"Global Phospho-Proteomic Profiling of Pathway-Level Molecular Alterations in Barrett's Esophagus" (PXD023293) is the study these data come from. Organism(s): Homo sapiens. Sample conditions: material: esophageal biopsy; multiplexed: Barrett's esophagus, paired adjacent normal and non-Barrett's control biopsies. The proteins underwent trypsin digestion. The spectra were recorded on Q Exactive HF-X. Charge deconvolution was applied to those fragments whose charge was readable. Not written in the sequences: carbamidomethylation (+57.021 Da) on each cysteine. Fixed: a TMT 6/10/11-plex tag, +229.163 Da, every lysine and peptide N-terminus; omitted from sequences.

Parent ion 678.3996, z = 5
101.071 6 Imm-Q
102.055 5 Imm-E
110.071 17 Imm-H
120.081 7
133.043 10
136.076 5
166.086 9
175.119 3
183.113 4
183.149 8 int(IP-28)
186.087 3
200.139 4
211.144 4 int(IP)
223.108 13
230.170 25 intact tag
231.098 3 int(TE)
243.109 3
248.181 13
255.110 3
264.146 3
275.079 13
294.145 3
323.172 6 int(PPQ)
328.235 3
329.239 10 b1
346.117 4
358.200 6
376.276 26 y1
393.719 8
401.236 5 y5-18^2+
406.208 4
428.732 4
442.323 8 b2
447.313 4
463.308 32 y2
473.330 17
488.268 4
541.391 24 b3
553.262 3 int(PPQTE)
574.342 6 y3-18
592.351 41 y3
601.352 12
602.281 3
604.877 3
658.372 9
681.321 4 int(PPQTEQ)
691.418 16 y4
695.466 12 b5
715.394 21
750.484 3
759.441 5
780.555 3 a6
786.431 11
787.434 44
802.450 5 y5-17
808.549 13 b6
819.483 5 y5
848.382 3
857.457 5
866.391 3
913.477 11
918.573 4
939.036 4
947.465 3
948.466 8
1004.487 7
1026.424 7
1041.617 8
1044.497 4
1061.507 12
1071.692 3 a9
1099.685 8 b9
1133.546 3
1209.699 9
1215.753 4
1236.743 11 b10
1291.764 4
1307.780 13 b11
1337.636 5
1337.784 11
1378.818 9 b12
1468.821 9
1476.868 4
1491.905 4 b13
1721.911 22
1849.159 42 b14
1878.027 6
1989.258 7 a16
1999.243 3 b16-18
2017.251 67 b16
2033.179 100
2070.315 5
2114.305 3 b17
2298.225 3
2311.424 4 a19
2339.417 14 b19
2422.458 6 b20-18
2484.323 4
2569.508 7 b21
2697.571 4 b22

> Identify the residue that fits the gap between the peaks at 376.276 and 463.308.
Gap: 87.032 | Match: serine (S) | Residue mass: 87.032

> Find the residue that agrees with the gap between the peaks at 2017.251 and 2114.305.
The match is proline (P): gap 97.054, residue mass 97.053.

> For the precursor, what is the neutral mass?
3386.962 Da [(m/z − 1.00728) × 5].

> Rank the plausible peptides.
{"VLVPGIPGHHAAIKPAPPQTEQVESK": 0.99}

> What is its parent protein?
WD repeat-containing protein 43 (WDR43, Q15061), residues 403 to 428.

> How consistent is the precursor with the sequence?
The calculated m/z comes out at 678.4002, for an error of -0.9 ppm.

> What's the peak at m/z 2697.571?
The peak at m/z 2697.571 is b22: the first 22 residues (VLVPGIPGHHAAIKPAPPQTEQ), charge 1+.

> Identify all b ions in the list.
b1, b2, b3, b5, b6, b9, b10, b11, b12, b13, b14, b16, b17, b19, b21 and b22.